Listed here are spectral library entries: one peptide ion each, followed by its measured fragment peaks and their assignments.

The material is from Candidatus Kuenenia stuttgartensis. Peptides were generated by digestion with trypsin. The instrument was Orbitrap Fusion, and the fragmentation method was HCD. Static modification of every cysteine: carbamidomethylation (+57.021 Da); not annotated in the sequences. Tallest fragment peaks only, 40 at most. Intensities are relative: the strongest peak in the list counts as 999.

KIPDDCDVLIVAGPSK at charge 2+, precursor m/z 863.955
(129.103;386) <y1-H2O>;
(176.021;42);
(178.054;112);
(194.032;47);
(197.166;50);
(210.027;67);
(213.088;54) <internal PD>;
(242.188;77) <b2>;
(328.116;65) <internal PDD>;
(331.199;95) <y3>;
(388.221;181) <y4>;
(459.259;210) <y5>;
(488.147;43) <internal PDDC>;
(558.328;216) <y6>;
(603.175;118) <internal PDDCD>;
(668.848;43);
(669.350;77);
(671.412;119) <y7>;
(684.233;30);
(702.244;94) <internal PDDCDV>;
(734.365;38) <y14-H2O 2+>;
(743.370;999) <y14 2+>;
(784.497;170) <y8>;
(799.913;76) <y15 2+>;
(815.329;129);
(883.566;99) <y9>;
(928.413;110);
(998.594;74) <y10>;
(1027.482;58);
(1039.494;41);
(1098.520;40);
(1158.625;96) <y11>;
(1169.594;31) <b10>;
(1265.663;163);
(1268.663;31) <b11>;
(1273.653;130) <y12>;
(1336.689;30);
(1337.691;50);
(1388.680;109) <y13>;
(1485.733;433) <y14>
Chance of being right: 0.99

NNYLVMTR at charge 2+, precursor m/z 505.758
(120.082;124);
(136.077;266) <imm. Y>;
(167.046;35);
(173.130;60);
(175.120;169) <y1>;
(184.073;209);
(191.119;37);
(195.041;105);
(199.182;110);
(201.100;60) <a2>;
(212.068;250) <b2-NH3>;
(229.094;437) <b2>;
(249.161;45) <internal YL-CO>;
(250.120;52);
(259.142;84) <y2-NH3>;
(276.168;95) <y2>;
(277.156;39) <internal YL>;
(288.099;35);
(330.110;103);
(341.220;131);
(347.137;108);
(358.105;106);
(375.132;153) <b3-NH3>;
(390.183;86) <y3-NH3>;
(392.159;266) <b3>;
(407.209;433) <y3>;
(443.195;41);
(460.222;80);
(488.734;43);
(513.342;38);
(619.363;999) <y5>;
(655.381;39);
(728.409;43);
(782.427;701) <y6>;
(784.424;114);
(811.508;44);
(879.445;53) <y7-NH3>;
(889.429;45);
(896.471;51) <y7>;
(906.455;151)
Chance of being right: 0.99

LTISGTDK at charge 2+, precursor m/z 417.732
(125.108;74);
(129.103;147) <y1-H2O>;
(130.087;64) <y1-NH3>;
(142.124;271);
(145.062;38) <internal SG>;
(147.114;136) <y1>;
(152.108;144);
(169.135;92);
(173.130;47) <internal IS-CO>;
(187.145;662) <a2>;
(197.130;150) <b2-H2O>;
(201.125;80) <internal IS>;
(215.140;292) <b2>;
(226.120;49);
(228.099;31) <internal SGT-H2O>;
(240.136;24);
(244.131;55) <y2-H2O>;
(246.110;43) <internal SGT>;
(256.094;27);
(262.141;282) <y2>;
(310.214;34) <b3-H2O>;
(341.184;24);
(343.127;72);
(345.179;42) <y3-H2O>;
(359.194;23) <internal TISG>;
(361.137;138) <internal SGTD>;
(363.189;130) <y3>;
(402.200;105) <y4-H2O>;
(420.211;293) <y4>;
(456.211;23);
(471.222;38);
(474.222;56);
(489.233;155) <y5-H2O>;
(507.244;999) <y5>;
(602.318;106) <y6-H2O>;
(620.328;774) <y6>;
(677.350;23);
(703.366;80) <y7-H2O>;
(721.377;507) <y7>;
(731.361;80)
Chance of being right: 0.99

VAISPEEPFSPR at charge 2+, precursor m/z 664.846
(129.103;24);
(143.119;88) <a2>;
(157.135;25) <internal AI-CO>;
(171.114;227) <b2>;
(173.129;26) <internal IS-CO>;
(178.054;40);
(185.093;23) <internal SP>;
(185.130;27) <internal AI>;
(193.098;26);
(199.109;24) <internal PE-CO>;
(201.125;119) <internal IS>;
(227.104;71) <internal PE>;
(239.177;55);
(254.152;21) <internal AIS-H2O>;
(258.146;25);
(272.162;58) <internal AIS>;
(272.173;44) <y2>;
(284.198;102) <b3>;
(302.168;19);
(314.136;24) <internal SPE>;
(353.220;40) <b4-H2O>;
(356.147;87) <internal PEE>;
(359.206;30) <y3>;
(371.231;92) <b4>;
(443.180;40) <internal SPEE>;
(470.732;25) <y8-H2O 2+>;
(479.738;412) <y8 2+>;
(505.279;18);
(523.254;136) <y9 2+>;
(601.334;25);
(603.328;439) <y5>;
(732.372;195) <y6>;
(843.404;19) <y7-H2O>;
(861.415;119) <y7>;
(941.442;19) <y8-NH3>;
(958.468;999) <y8>;
(1027.489;23) <y9-H2O>;
(1045.501;635) <y9>;
(1158.585;135) <y10>;
(1229.622;32) <y11>
Chance of being right: 0.99